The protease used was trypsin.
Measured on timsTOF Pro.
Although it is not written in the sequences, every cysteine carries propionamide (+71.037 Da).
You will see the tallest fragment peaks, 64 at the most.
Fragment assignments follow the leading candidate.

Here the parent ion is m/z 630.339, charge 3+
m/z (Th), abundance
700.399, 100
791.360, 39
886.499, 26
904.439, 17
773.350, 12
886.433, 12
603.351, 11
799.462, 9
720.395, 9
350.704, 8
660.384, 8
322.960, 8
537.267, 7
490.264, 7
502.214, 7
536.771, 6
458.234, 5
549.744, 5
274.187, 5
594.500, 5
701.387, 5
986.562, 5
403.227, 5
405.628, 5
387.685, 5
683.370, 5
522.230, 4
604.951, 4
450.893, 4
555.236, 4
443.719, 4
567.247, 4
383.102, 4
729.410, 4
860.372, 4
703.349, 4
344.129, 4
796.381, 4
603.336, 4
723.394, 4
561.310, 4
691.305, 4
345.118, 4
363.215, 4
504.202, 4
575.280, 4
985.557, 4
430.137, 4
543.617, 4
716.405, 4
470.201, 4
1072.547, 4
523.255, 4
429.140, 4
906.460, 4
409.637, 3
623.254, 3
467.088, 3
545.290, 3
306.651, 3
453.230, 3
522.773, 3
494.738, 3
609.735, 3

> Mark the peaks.
274.187: y2
403.227: y3
490.264: y4
603.351: y5
700.399: y6
350.704: y6²⁺
799.462: y7
886.499: y8
985.557: y9
502.214: b4
791.360: b7
904.439: b8
683.370: y6-NH3
555.236: b5-H2O
773.350: b7-H2O
886.433: b8-H2O
443.719: b8-H2O²⁺
1072.547: b10-H2O
536.771: b10-H2O²⁺
537.267: b10-NH3²⁺

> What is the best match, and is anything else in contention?
1. EDKEAFAIVSVPLSEVR (0.99)